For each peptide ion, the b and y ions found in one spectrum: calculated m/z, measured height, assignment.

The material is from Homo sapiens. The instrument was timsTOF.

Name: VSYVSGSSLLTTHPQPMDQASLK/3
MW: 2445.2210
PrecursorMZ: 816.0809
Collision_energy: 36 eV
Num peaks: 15
350.171 29 b3
449.239 31 b4
536.271 31 b5
546.325 38 y5
661.352 21 y6
676.835 23 y12^2
767.357 38 b8
783.901 30 y14^2
883.959 32 y16^2
889.445 21 y8
955.986 36 y18^2
999.502 100 y19^2
1049.036 8 y20^2
1114.556 8 y10
1130.568 21 y21^2

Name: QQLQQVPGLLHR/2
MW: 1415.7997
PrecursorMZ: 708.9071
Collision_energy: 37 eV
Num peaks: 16
257.124 16 b2
312.178 22 y2
370.208 27 b3
425.262 22 y3
498.267 19 b4
538.346 9 y4
595.367 14 y5
626.326 12 b5
692.420 100 y6
725.394 31 b6
791.489 45 y7
822.447 12 b7
919.547 27 y8
1047.606 13 y9
1160.690 16 y10
1242.695 8 b11

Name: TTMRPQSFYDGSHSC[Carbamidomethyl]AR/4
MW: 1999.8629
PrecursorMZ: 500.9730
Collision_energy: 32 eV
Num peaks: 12
246.156 25 y2
315.642 43 y5^2
387.669 38 y7^2
406.187 24 y3
493.219 60 y4
600.249 40 y10^2
614.277 36 b10^2
630.278 41 y5
756.320 41 y13^2
774.331 100 y7
889.358 25 y8
1052.421 47 y9

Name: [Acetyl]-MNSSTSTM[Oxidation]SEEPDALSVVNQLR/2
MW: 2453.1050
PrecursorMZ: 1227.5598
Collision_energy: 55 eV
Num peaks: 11
462.165 91 b4
530.305 70 y4
563.213 62 b5
629.373 82 y5
650.245 85 b6
728.441 61 y6
751.293 68 b7
815.473 40 y7
928.557 100 y8
1211.674 40 y11
1340.717 12 y12

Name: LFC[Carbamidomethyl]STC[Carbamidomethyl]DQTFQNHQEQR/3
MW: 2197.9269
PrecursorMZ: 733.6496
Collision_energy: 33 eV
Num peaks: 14
303.178 33 y2
421.190 51 b3
432.220 32 y3
560.279 34 y4
594.281 56 y9^2
658.311 60 y10^2
811.381 23 y6
846.363 40 y13^2
884.364 41 b14^2
889.879 90 y14^2
939.439 29 y7
969.895 100 y15^2
1043.429 53 y16^2
1086.508 37 y8

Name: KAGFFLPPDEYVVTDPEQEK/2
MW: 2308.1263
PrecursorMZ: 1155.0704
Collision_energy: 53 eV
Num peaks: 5
404.229 30 b4
630.309 36 y5
664.382 100 b6
973.514 32 b9
1102.557 56 b10

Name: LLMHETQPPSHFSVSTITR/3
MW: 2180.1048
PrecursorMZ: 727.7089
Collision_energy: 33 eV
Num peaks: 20
495.275 69 b4
524.283 53 y9^2
567.799 55 y10^2
577.330 15 y5
624.317 38 b5
636.314 23 b11^2
664.852 46 y12^2
676.399 39 y6
709.848 6 b12^2
763.431 58 y7
779.405 43 y14^2
843.926 56 y15^2
853.424 25 b7
910.499 39 y8
912.455 100 y16^2
950.476 67 b8
977.976 37 y17^2
1047.558 58 y9
1134.590 29 y10
1231.643 7 y11